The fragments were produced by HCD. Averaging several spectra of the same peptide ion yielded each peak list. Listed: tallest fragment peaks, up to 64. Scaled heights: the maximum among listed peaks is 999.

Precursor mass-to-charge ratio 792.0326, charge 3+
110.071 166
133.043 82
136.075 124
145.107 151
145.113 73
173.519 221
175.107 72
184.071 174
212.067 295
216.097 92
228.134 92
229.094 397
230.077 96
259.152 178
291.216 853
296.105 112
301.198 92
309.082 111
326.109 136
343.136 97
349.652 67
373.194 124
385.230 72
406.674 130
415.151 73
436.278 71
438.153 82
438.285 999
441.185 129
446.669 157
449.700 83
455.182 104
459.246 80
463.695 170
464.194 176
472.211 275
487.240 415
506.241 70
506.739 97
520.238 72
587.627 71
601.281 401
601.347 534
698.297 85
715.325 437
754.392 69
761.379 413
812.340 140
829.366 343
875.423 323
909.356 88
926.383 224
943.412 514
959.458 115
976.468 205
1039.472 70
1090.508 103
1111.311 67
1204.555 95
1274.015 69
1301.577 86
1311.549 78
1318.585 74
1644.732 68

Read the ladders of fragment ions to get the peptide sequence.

The uncharged mass of the precursor at m/z 792.0326 (3+) is 2373.076 Da.

y series | from C-terminus | start H2O + H+ (19.018):
y1 291.216: +272.198 = K(+144.10)
y2 438.285: +147.069 = F
y3 601.347: +163.062 = Y
y? 761.379: +160.032 = possibly C + G (order not shown)
y? 875.423: +114.044 = N
y? 976.468: +101.045 = T
y? 1090.508: +114.040 = N
y? 1204.555: +114.047 = N
y? 1318.585: +114.030 = N
Difference between MH+ and the last y ion: 1055.50 = an unread stretch

b series, reading in from the N-terminus, initial value a proton (1.007):
b1 259.152: +258.145 = N with the terminal +144.10
b2 373.194: +114.042 = N
b3 487.240: +114.046 = N
b4 601.281: +114.041 = N
b5 715.325: +114.044 = N
b6 829.366: +114.041 = N
b7 943.412: +114.046 = N

The complement of y 1318.585 lies 113.09 from b 943.412: L/I

Reading, N- to C-terminus: [+144.1021]-NNNNNNNLNNNTN[gap 160.032]YFK[+144.1021] (unresolved stretches are given as masses). Mass does not tell L from I, so L stands for either.

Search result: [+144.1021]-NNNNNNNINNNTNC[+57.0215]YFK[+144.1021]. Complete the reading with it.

160.032 Da is C[+57.0215], whose residues add up to 160.031.
The whole peptide comes to 2373.076 Da, against 2373.076 measured.

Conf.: very strong
Labelled peaks: {"291.216": "y1", "438.285": "y2", "601.347": "y3", "761.379": "y4", "875.423": "y5", "976.468": "y6", "1090.508": "y7", "1204.555": "y8", "1318.585": "y9", "259.152": "b1", "373.194": "b2", "487.240": "b3", "601.281": "b4", "715.325": "b5", "829.366": "b6", "943.412": "b7", "1301.577": "y9-NH3", "698.297": "b5-NH3", "812.340": "b6-NH3", "926.383": "b7-NH3", "1039.472": "b8-NH3", "459.246": "a3", "216.097": "int. NT", "228.134": "int. NI", "229.094": "int. NN", "343.136": "int. NNN", "133.043": "imm C(cam)", "136.075": "imm Y", "145.107": "cleaved tag"}